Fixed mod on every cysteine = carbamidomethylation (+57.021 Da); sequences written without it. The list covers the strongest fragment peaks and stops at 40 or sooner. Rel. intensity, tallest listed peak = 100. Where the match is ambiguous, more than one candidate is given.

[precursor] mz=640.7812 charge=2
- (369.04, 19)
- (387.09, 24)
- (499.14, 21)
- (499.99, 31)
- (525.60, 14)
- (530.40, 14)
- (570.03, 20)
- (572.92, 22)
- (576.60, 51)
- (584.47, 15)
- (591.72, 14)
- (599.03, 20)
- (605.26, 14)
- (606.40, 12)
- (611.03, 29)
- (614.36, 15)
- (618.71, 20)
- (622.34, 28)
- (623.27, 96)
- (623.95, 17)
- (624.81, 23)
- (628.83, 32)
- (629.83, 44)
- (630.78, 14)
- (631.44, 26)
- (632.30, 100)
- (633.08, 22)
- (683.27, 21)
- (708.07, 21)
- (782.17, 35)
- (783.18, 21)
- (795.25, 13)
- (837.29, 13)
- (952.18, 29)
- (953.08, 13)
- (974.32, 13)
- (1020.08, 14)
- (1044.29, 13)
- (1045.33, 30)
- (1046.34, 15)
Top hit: GAAEDEGGFWNK
Reliability: confident, 99%
Modifications: none; Theoretical neutral mass: 1279.5469 Da; Error: +0.7 ppm; Intensity explained: 25%; Bond coverage: 6 of 11; Species: Ceratopteris richardii; Order not fixed by the main ion series: G1-A2, A3-E4, G8-W10, N11-K12
Assigned peaks: {"708.07": "y6", "837.29": "y7", "952.18": "y8", "576.60": "y10++", "572.92": "b6", "629.83": "b7", "1020.08": "b10", "631.44": "parent-H2O++", "630.78": "b7 13C", "953.08": "y8 13C"}

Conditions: The specimen is from Ceratopteris richardii. Frozen fronds powdered, extracted in Tris/NaCl/NP40 buffer, fractionated by SEC (BioSep SEC-s4000), SP3 bead digestion with trypsin, C18 desalting, Orbitrap Fusion data-dependent CID, 75 min gradient. The digestion used trypsin. The data come from Orbitrap Fusion. Low-resolution MS/MS; allow 0.5 m/z on fragment masses.